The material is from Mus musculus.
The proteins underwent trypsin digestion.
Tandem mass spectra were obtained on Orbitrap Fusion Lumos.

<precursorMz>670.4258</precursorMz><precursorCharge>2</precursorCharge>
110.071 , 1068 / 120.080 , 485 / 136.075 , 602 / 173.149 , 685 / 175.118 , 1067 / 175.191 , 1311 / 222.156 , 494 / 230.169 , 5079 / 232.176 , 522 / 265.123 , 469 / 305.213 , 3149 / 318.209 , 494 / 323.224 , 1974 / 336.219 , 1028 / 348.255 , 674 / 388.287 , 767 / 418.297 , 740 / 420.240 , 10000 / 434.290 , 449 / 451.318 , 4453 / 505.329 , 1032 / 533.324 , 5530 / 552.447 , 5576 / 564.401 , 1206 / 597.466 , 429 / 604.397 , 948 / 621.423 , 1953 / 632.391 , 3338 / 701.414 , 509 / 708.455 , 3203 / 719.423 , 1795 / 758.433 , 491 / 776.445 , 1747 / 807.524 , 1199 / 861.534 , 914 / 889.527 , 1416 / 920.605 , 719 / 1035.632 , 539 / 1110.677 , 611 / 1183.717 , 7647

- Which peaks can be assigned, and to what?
  intact tag: 305.21
b1: 420.24
y1-NH3: 434.29
y1: 451.32
a2: 505.33
b2: 533.32
y2: 564.40
a3: 604.40
y3: 621.42
b3: 632.39
b4-H2O: 701.41
y4: 708.46
b4: 719.42
b5-H2O: 758.43
b5: 776.45
y5: 807.52
a6: 861.53
b6: 889.53
y6: 920.61

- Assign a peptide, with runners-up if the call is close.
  {"(tmtpro)-DIVSGLK(tmtpro)": "very strong, 99%"}

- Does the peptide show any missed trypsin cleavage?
  No.

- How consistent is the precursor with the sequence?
  The computed m/z is 670.4257; the error is therefore +0.2 ppm.

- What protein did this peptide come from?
  Rho GDP-dissociation inhibitor 2 (Arhgdib, Q61599), residues 117 to 123.

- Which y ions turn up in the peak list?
  y1, y2, y3, y4, y5 and y6.